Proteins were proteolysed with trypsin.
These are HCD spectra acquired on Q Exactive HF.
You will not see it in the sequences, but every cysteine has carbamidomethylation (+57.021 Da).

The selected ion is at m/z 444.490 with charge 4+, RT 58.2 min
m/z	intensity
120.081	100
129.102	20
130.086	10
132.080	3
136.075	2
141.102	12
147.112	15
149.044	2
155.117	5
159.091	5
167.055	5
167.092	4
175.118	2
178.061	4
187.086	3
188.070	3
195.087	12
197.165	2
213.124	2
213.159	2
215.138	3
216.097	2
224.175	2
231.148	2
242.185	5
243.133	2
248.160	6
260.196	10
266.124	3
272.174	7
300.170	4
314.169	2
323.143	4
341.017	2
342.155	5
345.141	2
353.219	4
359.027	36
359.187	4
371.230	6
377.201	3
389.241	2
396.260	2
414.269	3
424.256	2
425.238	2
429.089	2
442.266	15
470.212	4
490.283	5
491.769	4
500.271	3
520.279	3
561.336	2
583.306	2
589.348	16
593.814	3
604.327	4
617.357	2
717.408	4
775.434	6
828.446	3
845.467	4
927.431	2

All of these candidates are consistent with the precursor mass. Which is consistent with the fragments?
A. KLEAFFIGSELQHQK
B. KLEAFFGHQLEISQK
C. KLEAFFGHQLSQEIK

Option C.

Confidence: 99%
Peak labels: {"imm(F)": 120.08, "y1-H2O": 129.10, "y1-NH3": 130.09, "y1": 147.11, "internal GH-CO": 167.09, "internal GH": 195.09, "b4-NH3 2+": 213.12, "internal LE-CO": 215.14, "internal SQ": 216.10, "b2-H2O": 224.18, "b2": 242.19, "internal LE": 243.13, "y2": 260.20, "internal HQ": 266.12, "internal LEA": 314.17, "internal GHQ": 323.14, "internal FGH": 342.16, "internal SQE": 345.14, "b3-H2O": 353.22, "b3": 371.23, "y3": 389.24, "a4": 414.27, "b4-H2O": 424.26, "b4-NH3": 425.24, "b4": 442.27, "internal FGHQ": 470.21, "y8 2+": 491.77, "y4-NH3": 500.27, "y9 2+": 520.28, "y10 2+": 593.81, "y5": 604.33, "y6": 717.41, "y7-NH3": 828.45, "y7": 845.47}